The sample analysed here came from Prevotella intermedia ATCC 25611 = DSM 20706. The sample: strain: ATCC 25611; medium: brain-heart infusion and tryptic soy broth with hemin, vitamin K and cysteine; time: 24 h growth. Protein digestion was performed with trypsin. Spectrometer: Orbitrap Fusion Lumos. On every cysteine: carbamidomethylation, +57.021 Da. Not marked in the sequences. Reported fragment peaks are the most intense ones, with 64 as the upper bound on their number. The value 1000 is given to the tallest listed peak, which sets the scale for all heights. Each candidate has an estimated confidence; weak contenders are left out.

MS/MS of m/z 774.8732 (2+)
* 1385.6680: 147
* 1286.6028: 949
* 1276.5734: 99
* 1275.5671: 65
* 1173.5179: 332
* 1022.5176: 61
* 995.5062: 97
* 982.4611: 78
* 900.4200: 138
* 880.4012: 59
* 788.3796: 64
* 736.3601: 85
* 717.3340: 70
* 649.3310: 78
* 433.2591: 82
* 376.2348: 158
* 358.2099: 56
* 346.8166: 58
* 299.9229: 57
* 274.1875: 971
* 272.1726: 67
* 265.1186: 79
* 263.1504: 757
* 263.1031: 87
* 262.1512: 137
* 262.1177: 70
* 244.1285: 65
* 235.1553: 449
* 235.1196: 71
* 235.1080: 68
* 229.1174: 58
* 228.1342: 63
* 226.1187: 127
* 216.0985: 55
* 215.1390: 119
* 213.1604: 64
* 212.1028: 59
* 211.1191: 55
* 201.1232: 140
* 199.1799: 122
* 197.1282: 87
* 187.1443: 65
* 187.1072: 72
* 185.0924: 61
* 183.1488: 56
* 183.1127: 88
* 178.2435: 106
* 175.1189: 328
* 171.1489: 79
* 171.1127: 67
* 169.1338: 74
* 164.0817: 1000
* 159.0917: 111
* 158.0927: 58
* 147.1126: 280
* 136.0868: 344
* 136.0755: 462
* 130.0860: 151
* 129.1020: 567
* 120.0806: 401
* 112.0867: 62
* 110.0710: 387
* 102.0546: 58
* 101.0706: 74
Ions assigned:
mz,ion
102.0546,imm. E
110.0710,imm. H
112.0867,imm. R-NH3
120.0806,imm. F
136.0755,imm. Y
136.0868,a1
158.0927,y1-NH3
164.0817,b1
171.1127,int. LG
175.1189,y1
213.1604,int. VL
235.1080,int. FD-CO
235.1553,a2
262.1177,int. GGF
263.1031,int. FD
263.1504,b2
274.1875,y2
376.2348,b3
433.2591,b4
649.3310,b6
736.3601,b7
900.4200,y8
1173.5179,y11
1275.5671,b12
1276.5734,b12 isotope
1286.6028,y12
1385.6680,y13
Proposed peptide: (+26)-HVLGSESYGGFDVR - leaning, 80%; alternatively other - doubtful, 20%
Neutral mass: 1547.732 Da